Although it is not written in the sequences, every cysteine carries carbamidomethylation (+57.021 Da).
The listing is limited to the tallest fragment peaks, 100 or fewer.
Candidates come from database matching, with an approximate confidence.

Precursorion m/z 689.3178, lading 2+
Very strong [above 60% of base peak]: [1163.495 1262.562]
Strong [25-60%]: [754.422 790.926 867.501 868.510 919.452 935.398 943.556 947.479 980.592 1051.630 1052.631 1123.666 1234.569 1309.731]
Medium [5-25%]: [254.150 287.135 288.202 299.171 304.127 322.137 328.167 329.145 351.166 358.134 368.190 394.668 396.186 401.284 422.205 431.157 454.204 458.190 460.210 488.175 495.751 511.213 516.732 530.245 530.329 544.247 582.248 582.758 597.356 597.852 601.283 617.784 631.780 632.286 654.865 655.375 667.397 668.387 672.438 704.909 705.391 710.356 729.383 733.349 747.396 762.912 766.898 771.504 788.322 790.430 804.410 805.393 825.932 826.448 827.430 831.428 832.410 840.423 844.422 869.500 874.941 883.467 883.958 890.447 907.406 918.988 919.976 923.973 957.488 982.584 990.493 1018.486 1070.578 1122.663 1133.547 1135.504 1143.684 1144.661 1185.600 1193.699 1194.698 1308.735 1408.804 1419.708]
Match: DEWGGSRFPMVP (confidence 0.99)
Formula: C62H88N16O18S
Calculated mass: 1376.6183 Da
Precursor neutral mass: 1376.621 Da
Peptide ends: one end was not made by the enzyme
Explained peaks:
  1163.50 b10
  1262.56 b11
  1234.57 a11
  947.48 y9
  935.40 b8
  516.73 b9^2
  788.32 b7
  582.25 b10^2
  890.45 y8
  1133.55 y10
  488.18 b4
  729.38 y6-NH3
  907.41 a8
  328.17 y3-H2O
  632.29 b11^2 M+1
  631.78 b11^2
  431.16 b3
  394.67 b7^2

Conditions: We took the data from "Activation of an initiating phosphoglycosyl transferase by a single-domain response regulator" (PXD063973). The sample was prepared from Myxococcus xanthus DK 1622. Experimental condition: strain: DK1622 background; material: cells. Proteins were digested with trypsin. Spectra were recorded on Orbitrap Exploris 480 using HCD fragmentation.